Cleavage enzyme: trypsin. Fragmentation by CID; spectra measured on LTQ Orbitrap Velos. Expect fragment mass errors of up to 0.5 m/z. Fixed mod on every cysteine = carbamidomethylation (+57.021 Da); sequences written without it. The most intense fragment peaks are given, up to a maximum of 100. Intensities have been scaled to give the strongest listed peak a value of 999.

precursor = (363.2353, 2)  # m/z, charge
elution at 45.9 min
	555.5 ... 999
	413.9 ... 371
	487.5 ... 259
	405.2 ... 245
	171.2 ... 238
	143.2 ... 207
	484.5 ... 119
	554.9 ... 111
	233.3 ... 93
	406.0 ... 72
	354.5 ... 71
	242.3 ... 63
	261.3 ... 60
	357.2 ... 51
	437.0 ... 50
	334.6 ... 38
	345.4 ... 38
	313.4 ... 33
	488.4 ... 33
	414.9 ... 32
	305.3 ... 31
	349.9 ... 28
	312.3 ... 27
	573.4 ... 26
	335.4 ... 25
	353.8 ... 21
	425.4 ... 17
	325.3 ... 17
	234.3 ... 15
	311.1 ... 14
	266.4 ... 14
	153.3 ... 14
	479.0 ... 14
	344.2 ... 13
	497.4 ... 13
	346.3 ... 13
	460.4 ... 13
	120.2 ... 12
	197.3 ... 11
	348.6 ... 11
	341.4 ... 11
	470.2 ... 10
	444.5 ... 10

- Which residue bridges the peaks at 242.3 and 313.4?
  Taking the difference yields 71.1, in agreement with alanine (A), residue mass 71.0.

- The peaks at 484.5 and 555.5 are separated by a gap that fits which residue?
  With a residue mass of 71.0, alanine (A) matches the gap of 71.0.

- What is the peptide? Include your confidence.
  GLAAFLK[Label:13C(6)] (0.99)

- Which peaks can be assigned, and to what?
  a2 143.2, b2 171.2, b3 242.3, b4 313.4, parent-H2O++ 354.5, y4 484.5, y5 555.5, b6 573.4

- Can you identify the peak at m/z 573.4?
  Peak m/z 573.4 -> b6: the first 6 residues (GLAAFL), charge 1+.

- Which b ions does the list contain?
  b2, b3, b4 and b6.